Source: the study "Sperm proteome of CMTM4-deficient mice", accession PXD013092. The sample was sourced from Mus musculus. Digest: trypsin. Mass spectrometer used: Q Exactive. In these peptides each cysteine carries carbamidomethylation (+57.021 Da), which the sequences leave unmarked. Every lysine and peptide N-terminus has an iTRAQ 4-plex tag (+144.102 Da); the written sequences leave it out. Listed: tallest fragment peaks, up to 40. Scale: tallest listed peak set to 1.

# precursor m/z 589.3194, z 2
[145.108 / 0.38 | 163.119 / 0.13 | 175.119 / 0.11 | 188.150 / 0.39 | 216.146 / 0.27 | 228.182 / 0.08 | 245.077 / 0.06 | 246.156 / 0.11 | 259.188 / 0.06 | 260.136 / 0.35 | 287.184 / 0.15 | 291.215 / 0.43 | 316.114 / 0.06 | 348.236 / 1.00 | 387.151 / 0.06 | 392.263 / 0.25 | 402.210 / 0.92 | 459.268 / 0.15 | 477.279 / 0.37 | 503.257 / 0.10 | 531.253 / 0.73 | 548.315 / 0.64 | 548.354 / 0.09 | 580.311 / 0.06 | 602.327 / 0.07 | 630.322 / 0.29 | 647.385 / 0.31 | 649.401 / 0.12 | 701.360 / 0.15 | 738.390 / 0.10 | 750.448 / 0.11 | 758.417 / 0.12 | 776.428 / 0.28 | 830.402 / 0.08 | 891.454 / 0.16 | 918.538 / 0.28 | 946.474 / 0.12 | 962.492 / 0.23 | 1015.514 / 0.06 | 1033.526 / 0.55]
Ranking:
1. AADEVAEGK: 99%
Modified residues: only the fixed ones; Chemical formula: C44[13C]6H84N12[15N]2O18; From protein: Fumarate hydratase, mitochondrial (Fh, P97807); Protein positions: 120-128; Species: Mus musculus; Measured neutral mass: 1176.624 Da; Residues the ladder does not order: none
Fragment ions: 145.108 -> whole tag | 188.150 -> a1 | 216.146 -> b1 | 245.077 -> internal DE | 259.188 -> a2 | 287.184 -> b2 | 291.215 -> y1 | 316.114 -> internal ADE | 348.236 -> y2 | 402.210 -> b3 | 459.268 -> y3-H2O | 477.279 -> y3 | 503.257 -> a4 | 531.253 -> b4 | 548.315 -> y4 | 580.311 -> precursor-H2O++ | 602.327 -> a5 | 630.322 -> b5 | 647.385 -> y5 | 701.360 -> b6 | 758.417 -> y6-H2O | 776.428 -> y6 | 830.402 -> b7 | 891.454 -> y7 | 962.492 -> y8